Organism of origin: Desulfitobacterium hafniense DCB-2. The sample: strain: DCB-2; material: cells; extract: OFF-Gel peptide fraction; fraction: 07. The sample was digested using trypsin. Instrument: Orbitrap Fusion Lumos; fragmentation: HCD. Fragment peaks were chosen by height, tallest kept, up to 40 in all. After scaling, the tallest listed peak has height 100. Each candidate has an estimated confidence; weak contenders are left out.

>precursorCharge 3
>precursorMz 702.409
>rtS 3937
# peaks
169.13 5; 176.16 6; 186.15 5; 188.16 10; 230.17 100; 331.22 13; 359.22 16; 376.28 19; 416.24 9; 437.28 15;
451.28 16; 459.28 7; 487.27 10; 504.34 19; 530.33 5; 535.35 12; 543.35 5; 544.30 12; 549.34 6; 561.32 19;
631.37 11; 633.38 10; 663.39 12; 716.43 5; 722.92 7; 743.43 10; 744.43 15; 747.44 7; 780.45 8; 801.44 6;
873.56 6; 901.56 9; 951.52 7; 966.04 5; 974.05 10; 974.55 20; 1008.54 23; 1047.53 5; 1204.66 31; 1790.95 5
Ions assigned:
m/z 376.28: y1 +K[+229.1629]
m/z 504.34: y2 +Q
m/z 633.38: y3 +E
m/z 780.45: y4 +F
m/z 951.52: y6 +GN
m/z 1008.54: y7 +G
m/z 1204.66: y9 +PV
m/z 359.22: b1 +[+229.1629]-E
m/z 416.24: b2 +G
m/z 487.27: b3 +A
m/z 544.30: b4 +G
m/z 901.56: b5 +K[+229.1629]
m/z 451.28: b5++
m/z 549.34: b7++ +PV
m/z 663.39: b10++ +GGN
m/z 801.44: b12++ +FE
m/z 331.22: a1
m/z 459.28: a3
m/z 873.56: a5
m/z 543.35: internal-GAGK[+229.1629]
m/z 230.17: intact tag
Peptide candidates:
* [+229.1629]-EGAGK[+229.1629]PVGGNFEQK[+229.1629] (prob. 99%)
Mods: a TMT 6/10/11-plex tag on the N-terminus, a TMT 6/10/11-plex tag on K5 and a TMT 6/10/11-plex tag on K14
Calculated mass: 2104.1885 Da
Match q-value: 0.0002
Source protein: GTP diphosphokinase (Dhaf_3609, B8FQT9)
Position in protein: 341-354
Taxon: Desulfitobacterium hafniense
Measured neutral mass: 2104.205 Da
Residues the ladder does not order: P6-V7, G9-N10